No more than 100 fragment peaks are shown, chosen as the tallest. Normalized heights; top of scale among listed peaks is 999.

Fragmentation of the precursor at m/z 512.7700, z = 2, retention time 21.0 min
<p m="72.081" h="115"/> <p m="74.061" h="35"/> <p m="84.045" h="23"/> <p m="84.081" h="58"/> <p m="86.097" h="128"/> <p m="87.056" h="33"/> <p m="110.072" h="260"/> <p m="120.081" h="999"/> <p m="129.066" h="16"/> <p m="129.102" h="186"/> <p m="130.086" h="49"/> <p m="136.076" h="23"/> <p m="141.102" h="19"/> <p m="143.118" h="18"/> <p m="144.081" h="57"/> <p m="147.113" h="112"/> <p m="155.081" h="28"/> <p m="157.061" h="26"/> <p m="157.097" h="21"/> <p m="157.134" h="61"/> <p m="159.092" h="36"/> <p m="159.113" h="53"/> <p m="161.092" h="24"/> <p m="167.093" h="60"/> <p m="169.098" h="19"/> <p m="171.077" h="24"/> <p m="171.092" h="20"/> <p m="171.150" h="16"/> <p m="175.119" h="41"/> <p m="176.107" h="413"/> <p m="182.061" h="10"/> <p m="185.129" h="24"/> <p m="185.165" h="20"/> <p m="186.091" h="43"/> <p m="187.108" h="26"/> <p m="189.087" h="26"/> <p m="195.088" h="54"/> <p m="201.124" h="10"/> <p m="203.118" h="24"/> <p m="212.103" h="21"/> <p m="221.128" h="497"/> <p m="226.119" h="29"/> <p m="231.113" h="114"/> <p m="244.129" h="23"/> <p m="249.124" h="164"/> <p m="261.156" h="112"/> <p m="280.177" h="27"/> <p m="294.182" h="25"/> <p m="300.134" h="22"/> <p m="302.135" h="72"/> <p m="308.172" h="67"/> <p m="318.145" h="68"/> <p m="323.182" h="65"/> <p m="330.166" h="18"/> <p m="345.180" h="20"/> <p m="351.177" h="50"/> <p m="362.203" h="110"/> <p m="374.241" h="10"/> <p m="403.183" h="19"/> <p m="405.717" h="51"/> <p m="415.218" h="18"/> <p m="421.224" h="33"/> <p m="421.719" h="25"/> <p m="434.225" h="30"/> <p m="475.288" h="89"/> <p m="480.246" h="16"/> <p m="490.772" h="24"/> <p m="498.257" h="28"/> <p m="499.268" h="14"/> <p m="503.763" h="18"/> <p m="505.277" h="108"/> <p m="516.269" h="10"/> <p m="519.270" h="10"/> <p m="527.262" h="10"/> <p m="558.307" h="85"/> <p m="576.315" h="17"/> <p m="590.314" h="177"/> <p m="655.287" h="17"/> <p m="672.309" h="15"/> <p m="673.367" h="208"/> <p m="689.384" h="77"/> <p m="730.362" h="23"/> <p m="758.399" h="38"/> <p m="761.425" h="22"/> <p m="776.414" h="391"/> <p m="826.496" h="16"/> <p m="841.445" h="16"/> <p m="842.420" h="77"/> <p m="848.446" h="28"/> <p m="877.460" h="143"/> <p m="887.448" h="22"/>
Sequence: FTSVDLTNK - 0.99
Modifications: none
Intensity explained: 61%
Protein match: Acyl-coenzyme A thioesterase 13 (ACOT13, Q9NPJ3)
Position in protein: 115-123
Taxon: Homo sapiens
Observed mass: 1023.525 Da
Interpreted peaks:
147.113,y1
261.156,y2
362.203,y3
475.288,y4
590.314,y5
689.384,y6
776.414,y7
877.460,y8
249.124,b2
129.102,y1-H2O
130.086,y1-NH3
244.129,y2-NH3
345.180,y3-NH3
758.399,y7-H2O
231.113,b2-H2O
318.145,b3-H2O
221.128,a2
503.763,prec-H2O^2
159.113,int SV-CO
161.092,int TS-CO
169.098,int SV-H2O
171.077,int TS-H2O
187.108,int SV
189.087,int TS
302.135,int SVD
330.166,int DLT
403.183,int TSVD
415.218,int SVDL
72.081,imm(V)
74.061,imm(T)
84.081,imm(K-NH3)
86.097,imm(L/I)
87.056,imm(N)
120.081,imm(F)

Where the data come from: Taxonomy: Homo sapiens. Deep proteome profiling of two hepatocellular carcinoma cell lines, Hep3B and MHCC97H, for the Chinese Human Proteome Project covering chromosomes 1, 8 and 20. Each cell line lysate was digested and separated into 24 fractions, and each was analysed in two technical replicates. Precursor fragmentation: HCD.